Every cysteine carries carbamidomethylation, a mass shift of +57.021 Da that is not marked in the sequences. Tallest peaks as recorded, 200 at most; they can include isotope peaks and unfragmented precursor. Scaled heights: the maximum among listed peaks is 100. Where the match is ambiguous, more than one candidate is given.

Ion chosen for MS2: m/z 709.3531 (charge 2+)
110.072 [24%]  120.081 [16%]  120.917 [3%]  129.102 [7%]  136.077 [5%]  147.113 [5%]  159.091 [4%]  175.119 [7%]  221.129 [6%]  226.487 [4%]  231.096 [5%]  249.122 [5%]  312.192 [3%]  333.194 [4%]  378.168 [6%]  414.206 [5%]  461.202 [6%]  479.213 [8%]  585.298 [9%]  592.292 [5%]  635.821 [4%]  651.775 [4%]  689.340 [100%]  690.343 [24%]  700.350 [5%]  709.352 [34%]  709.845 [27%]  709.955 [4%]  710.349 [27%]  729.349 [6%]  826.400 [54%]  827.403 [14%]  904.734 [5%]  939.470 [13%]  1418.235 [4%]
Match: FTTEIHPSCVAR [almost certain]
Modified residues: only the fixed ones; Mass error: +6.8 ppm; Matched intensity: 67%; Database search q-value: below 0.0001; Source protein: Ephrin type-A receptor 2 (Epha2, Q03145); Position in protein: 605-616; Species: Mus musculus; Measured neutral mass: 1416.692 Da; Order not shown by the fragments: T3-E4, S8-A11
Ions assigned:
  110.07 immonium H
  120.08 immonium F
  175.12 y1
  221.13 a2
  231.10 TE internal
  249.12 b2
  461.20 b4-H2O
  479.21 b4
  585.30 y10^2
  592.29 b5
  635.82 y11^2
  689.34 y6
  690.34 y6 M+1
  700.35 p-H2O^2
  729.35 b6
  826.40 b7
  827.40 b7 M+1
  939.47 y8

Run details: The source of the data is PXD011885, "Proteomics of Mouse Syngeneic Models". The sample derives from Mus musculus. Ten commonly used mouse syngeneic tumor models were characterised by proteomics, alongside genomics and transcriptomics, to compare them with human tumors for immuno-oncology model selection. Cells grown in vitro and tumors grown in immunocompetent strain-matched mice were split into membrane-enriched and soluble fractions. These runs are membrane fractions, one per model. Sample conditions: strain: 4T1; tumor type: breast cancer; extract: membrane-enriched fraction. enzyme=trypsin. The peptide ions were fragmented by HCD; the mass spectrometer was Q Exactive.